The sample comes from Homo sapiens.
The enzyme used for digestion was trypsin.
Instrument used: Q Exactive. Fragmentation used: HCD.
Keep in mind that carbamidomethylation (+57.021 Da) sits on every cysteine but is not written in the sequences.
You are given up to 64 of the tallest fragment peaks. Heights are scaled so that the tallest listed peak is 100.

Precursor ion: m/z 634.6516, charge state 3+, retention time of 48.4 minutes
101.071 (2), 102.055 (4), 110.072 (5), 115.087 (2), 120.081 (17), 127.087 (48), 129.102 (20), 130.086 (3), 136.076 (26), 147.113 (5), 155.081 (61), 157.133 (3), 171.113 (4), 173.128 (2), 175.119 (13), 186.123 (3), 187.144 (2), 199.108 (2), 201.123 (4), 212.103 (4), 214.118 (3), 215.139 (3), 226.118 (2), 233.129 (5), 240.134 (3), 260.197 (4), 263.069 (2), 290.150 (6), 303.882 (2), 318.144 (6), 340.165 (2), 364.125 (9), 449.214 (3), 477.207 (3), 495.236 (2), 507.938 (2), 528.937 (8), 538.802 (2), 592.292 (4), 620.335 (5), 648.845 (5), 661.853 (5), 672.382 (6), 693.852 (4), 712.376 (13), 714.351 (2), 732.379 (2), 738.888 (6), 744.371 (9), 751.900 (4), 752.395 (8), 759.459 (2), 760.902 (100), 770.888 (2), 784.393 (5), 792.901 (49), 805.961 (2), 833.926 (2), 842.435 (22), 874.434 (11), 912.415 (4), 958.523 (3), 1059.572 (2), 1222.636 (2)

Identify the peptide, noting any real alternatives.
GPYPTM[Oxidation]YTFRPWTIR (very strong)

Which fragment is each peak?
120.081,Imm-F
127.087,a2
136.076,Imm-Y
155.081,b2
171.113,int(PT-CO)
175.119,y1
186.123,y3-H2O(2+)
187.144,int(TI-CO)
199.108,int(PT)
215.139,int(TI)
290.150,a3
318.144,b3
528.937,y12(3+)
538.802,y8(2+)
620.335,y9(2+)
661.853,y10-CH4SO(2+)
672.382,y5
693.852,y10(2+)
712.376,y11-CH4SO(2+)
744.371,y11(2+)
760.902,y12-CH4SO(2+)
784.393,y12-NH3(2+)
792.901,y12(2+)
842.435,y13-CH4SO(2+)
874.434,y13(2+)
958.523,y7-NH3
1059.572,y8-NH3
1222.636,y9-NH3